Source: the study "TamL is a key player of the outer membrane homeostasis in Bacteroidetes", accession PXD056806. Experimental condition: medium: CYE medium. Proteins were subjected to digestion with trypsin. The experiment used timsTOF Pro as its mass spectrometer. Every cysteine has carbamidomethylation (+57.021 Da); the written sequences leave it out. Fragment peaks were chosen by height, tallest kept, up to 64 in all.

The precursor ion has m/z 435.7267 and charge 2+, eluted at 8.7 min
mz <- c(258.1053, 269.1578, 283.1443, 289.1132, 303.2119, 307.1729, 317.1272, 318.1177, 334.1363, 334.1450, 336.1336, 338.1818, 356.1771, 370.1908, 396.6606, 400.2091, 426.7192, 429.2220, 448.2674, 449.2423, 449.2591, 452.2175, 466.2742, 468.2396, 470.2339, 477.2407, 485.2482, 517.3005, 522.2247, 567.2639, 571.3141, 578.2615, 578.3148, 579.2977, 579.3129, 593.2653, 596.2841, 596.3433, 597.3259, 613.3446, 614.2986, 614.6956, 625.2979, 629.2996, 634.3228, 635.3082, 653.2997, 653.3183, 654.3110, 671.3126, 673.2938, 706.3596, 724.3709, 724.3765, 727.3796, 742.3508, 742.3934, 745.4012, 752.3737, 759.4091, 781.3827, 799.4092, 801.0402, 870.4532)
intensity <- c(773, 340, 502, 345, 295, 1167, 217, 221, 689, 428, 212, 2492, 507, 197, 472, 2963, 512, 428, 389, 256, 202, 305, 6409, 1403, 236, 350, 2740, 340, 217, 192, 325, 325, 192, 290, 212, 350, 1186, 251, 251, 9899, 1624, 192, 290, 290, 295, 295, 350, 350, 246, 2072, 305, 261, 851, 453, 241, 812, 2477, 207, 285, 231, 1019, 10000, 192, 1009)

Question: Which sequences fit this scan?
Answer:
- AGEFYRK	99%

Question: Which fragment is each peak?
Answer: 303.21 y2, 466.27 y3, 613.34 y4, 307.17 y4^2, 742.39 y5, 799.41 y6, 400.21 y6^2, 258.11 b3, 448.27 y3-18, 449.26 y3-17, 724.38 y5-18, 426.72 parent-18^2, 334.14 internal-GEF, 596.28 internal-EFYR

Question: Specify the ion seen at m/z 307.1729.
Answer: Assignment for m/z 307.1729: y4^2, i.e. the last 4 residues (FYRK), charge 2+.

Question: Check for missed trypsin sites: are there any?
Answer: The peptide has 1, after R6.

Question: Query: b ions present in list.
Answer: b3.